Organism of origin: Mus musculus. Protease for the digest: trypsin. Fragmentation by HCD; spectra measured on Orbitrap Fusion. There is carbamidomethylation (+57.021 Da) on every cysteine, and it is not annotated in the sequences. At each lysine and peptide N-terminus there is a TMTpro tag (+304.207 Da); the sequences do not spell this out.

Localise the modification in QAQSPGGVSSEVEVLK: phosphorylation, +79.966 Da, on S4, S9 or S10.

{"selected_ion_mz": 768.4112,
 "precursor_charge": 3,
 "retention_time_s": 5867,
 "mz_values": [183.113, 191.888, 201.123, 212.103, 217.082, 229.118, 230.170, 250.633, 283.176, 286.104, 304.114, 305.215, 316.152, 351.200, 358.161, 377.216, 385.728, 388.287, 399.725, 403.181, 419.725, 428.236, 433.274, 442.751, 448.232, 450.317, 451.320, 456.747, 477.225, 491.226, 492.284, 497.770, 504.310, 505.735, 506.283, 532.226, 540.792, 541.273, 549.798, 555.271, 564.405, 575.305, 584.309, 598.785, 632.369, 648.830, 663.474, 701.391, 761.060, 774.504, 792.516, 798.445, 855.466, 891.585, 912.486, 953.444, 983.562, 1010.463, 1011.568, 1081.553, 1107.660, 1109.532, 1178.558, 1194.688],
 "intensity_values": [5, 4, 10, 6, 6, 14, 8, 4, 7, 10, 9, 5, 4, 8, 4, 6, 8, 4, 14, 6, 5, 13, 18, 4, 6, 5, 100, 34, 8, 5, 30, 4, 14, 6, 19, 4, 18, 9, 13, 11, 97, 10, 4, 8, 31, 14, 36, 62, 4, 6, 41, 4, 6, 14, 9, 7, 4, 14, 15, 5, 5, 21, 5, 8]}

Checked against b7 at 1010.463, b8 at 1109.532 and y8 at 1194.688: S4 fits, no fit for S9. Ion evidence (b7 at 1010.463, b8 at 1109.532 and y8 at 1194.688) fits S4, not S10. site: S4 | peptide: QAQS[Phospho]PGGVSSEVEVLK.

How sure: near certain, 99%
Fragment assignments: y1 = 451.320, y2 = 564.405, y3 = 663.474, y4 = 792.516, y5 = 891.585, y7 = 1107.660, y8 = 1194.688, b1 = 433.274, b2 = 504.310, b3 = 632.369, b6 = 953.444, b7 = 1010.463, b8 = 1109.532, y4-H2O = 774.504, b4-H3PO4 = 701.391, b5-H3PO4 = 798.445, b6-H3PO4 = 855.466, b7-H3PO4 = 912.486, b9-H2O = 1178.558, internal-EV-CO = 201.123, internal-PGG = 212.103, internal-SE = 217.082, internal-EV = 229.118, internal-SSE-H2O = 286.104, internal-SSE = 304.114, internal-SEV = 316.152, internal-EVE = 358.161, internal-VSSE = 403.181, whole tag = 305.215